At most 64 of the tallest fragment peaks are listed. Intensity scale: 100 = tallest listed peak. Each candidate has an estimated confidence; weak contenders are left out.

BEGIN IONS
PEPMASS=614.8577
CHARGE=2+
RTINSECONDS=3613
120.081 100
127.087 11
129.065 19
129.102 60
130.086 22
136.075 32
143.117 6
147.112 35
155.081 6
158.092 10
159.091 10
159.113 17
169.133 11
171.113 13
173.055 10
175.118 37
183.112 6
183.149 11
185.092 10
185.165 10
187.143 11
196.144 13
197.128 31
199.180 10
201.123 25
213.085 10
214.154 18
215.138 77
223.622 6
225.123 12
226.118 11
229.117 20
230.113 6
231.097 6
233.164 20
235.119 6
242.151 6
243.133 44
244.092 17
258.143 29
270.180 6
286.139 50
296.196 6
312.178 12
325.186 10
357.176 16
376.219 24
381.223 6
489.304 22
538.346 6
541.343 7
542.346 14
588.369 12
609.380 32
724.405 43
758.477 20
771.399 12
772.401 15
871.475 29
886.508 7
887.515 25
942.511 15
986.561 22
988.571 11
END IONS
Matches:
1. ELVEGLVLTQK (0.99)
PTMs: none
Theoretical neutral mass: 1227.7075 Da
Backbone bonds with an ion: 7 of 10
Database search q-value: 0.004
Protein match: T-complex protein 1 subunit delta (Cct4, P80315)
Residues: 222-232
Species: Mus musculus
Observed mass: 1227.701 Da
Order taken from the database: E1-L2, G5-L6, T9-Q10
Annotation: 147.112 y1 +K, 376.219 y3 +TQ, 489.304 y4 +L, 588.369 y5 +V, 758.477 y7 +GL, 887.515 y8 +E, 243.133 b2 +EL, 129.102 y1-H2O, 130.086 y1-NH3, 258.143 y2-NH3, 225.123 b2-H2O, 215.138 a2, 270.180 GLV internal, 286.139 VEG internal

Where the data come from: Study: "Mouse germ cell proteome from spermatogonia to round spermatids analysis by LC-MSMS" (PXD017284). The sample under study is from Mus musculus. Experimental condition: material: male germ cells; fraction: fraction 2. Protease: trypsin. These are HCD spectra acquired on Q Exactive HF.